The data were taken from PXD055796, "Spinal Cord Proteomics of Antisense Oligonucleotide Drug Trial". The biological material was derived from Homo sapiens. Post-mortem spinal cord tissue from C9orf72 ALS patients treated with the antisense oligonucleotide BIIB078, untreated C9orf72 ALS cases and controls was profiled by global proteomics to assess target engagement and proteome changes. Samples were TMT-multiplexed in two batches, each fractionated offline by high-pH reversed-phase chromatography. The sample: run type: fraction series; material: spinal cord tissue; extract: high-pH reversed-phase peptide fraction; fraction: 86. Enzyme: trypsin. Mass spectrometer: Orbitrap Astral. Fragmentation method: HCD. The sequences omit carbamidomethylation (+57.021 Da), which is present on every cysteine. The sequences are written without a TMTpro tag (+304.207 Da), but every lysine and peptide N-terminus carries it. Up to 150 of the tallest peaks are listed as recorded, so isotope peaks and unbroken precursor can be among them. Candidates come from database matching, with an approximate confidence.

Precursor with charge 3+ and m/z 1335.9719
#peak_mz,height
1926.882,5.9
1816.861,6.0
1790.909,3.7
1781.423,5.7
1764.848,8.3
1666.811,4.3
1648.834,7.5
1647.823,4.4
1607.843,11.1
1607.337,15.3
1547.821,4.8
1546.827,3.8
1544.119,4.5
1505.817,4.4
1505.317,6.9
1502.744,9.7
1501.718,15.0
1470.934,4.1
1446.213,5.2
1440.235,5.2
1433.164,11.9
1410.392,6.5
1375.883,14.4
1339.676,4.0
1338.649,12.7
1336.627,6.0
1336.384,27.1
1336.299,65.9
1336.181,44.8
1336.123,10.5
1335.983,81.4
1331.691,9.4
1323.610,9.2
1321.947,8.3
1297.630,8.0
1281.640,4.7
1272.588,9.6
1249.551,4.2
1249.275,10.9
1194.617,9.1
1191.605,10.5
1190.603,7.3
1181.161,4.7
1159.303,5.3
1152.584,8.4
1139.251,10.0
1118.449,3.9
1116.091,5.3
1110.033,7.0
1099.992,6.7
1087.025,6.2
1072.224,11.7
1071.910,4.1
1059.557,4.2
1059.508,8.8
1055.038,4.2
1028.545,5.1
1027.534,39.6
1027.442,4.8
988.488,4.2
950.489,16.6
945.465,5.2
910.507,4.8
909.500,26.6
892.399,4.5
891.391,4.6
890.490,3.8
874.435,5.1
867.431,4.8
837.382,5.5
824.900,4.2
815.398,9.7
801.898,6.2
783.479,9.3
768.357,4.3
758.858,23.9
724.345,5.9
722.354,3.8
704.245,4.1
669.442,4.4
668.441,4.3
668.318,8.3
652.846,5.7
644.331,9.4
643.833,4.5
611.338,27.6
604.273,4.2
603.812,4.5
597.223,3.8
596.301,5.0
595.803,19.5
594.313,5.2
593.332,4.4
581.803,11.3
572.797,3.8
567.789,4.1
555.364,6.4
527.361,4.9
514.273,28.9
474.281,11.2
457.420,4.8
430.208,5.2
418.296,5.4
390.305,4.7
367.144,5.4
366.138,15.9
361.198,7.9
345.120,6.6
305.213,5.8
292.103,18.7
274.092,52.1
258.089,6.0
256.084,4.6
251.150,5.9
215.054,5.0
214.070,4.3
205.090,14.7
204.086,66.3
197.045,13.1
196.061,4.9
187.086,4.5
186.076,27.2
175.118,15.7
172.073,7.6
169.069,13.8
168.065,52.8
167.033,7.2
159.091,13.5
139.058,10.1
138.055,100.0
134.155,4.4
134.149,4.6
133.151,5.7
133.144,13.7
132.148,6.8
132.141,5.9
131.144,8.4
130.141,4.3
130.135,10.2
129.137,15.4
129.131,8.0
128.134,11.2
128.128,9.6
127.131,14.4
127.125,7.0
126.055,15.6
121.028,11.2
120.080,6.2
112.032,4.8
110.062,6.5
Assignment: LHLDEDYPCSLVGNWNTWYGEQDQAVHLWR
P(correct): 99%
Also possible: nothing close
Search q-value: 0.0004 | Measured neutral mass: 4004.894 Da
Interpreted peaks:
tag reporter	127.125
tag reporter	127.131
tag reporter	128.128
tag reporter	128.134
tag reporter	129.131
tag reporter	129.137
tag reporter	130.135
tag reporter	130.141
tag reporter	131.144
tag reporter	132.141
tag reporter	132.148
tag reporter	133.144
tag reporter	133.151
tag reporter	134.149
tag reporter	134.155
W immonium	159.091
y1+	175.118
intact tag	305.213
int(PCS)	345.120
y2+	361.198
a1+	390.305
b1+	418.296
y3+	474.281
b6++	514.273
a2+	527.361
b2+	555.364
y9-H2O++	567.789
y4-H2O+	593.332
y4-NH3+	594.313
b7++	595.803
b7++ M+1	596.301
y4+	611.338
b8++	644.331
b3+	668.441
b9++	724.345
b10-H2O++	758.858
b4+	783.479
b11-H2O++	815.398
y7+	909.500
y7+ M+1	910.507
b6+	1027.534
b6+ M+1	1028.545
y9+	1152.584
b7+	1190.603
b7+ M+1	1191.605
y10+	1281.640
y11+	1338.649
y12+	1501.718
b11+	1647.823
b11+ M+1	1648.834